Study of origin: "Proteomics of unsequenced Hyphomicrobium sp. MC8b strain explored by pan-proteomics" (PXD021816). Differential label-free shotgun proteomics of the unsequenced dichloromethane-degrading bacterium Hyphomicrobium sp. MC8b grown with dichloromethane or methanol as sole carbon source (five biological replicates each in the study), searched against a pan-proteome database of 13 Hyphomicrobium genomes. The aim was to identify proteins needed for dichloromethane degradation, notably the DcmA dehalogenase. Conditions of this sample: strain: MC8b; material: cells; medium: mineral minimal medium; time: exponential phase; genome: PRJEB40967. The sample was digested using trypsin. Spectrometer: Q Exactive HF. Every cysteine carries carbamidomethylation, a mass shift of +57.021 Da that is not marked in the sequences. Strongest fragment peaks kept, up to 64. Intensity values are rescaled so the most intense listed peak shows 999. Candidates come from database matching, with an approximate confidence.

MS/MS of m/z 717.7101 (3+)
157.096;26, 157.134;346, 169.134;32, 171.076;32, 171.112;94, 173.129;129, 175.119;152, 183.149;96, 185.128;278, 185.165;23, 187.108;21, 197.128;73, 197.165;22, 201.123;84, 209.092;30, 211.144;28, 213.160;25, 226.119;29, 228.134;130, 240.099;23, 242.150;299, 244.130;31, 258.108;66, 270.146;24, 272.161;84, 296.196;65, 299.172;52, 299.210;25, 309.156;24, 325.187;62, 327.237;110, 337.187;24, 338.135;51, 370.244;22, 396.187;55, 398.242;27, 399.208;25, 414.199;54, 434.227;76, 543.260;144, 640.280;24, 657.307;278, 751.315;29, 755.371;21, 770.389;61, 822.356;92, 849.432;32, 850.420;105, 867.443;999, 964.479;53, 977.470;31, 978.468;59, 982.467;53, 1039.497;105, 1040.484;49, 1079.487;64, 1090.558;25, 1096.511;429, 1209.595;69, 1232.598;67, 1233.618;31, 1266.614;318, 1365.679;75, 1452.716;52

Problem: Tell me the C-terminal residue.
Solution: R, arginine.

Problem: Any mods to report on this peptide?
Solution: No modification to report.

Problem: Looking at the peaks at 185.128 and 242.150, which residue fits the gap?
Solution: The step is 57.022; glycine (G) has residue mass 57.021 and matches it.

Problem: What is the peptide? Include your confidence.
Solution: {"ALGIGVSTSVGIGGDPINGSSHR": "99%"}

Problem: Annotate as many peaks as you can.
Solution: 157.096 (int(GV)); 157.134 (a2); 171.112 (int(LG)); 175.119 (y1); 183.149 (int(PI-CO)); 185.128 (b2); 187.108 (int(VS)); 211.144 (int(PI)); 226.119 (int(GVS-H2O)); 228.134 (int(IN)); 242.150 (b3); 244.130 (int(GVS)); 325.187 (int(PIN)); 399.208 (y3); 434.227 (y8(2+)); 543.260 (y5); 640.280 (y6-NH3); 657.307 (y6); 770.389 (y7); 849.432 (y8-H2O); 850.420 (y8-NH3); 867.443 (y8); 982.467 (y9); 1039.497 (y10); 1079.487 (y11-NH3); 1096.511 (y11); 1209.595 (y12); 1266.614 (y13); 1365.679 (y14); 1452.716 (y15)